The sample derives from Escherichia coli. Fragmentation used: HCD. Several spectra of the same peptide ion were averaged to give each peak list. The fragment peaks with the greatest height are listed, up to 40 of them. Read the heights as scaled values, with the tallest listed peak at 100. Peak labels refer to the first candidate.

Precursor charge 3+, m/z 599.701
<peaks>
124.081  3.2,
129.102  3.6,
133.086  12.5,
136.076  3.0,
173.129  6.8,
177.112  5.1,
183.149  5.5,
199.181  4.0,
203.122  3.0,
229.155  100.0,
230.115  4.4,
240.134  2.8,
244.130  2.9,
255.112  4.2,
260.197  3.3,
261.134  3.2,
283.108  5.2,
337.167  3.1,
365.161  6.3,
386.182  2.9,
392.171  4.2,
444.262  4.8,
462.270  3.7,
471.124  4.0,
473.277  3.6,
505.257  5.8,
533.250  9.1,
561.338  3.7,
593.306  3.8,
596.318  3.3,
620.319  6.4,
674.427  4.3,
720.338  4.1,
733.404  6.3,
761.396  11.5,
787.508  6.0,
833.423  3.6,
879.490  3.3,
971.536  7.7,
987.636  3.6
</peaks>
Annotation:
a2: 173.129
y6: 787.508
y3-H2O: 444.262
y5: 674.427
y3: 462.270
y4: 561.338
y1-H2O: 129.102
b10-H2O: 879.490
y2: 260.197
b3-H2O: 240.134
Top hit: ISGVTPAAISILLVW[Oxidation]LK [0.90]
Modified residues: oxidation on W15 | Chemical formula: C86H145N19O22 | Calculated monoisotopic mass: 1796.0812 Da | Matched intensity: 15% | Source protein: tRNA uridine 5-carboxymethylaminomethyl modification enzyme MnmG (mnmG, P0A6U3) | Position in protein: 604-620 | Species: Escherichia coli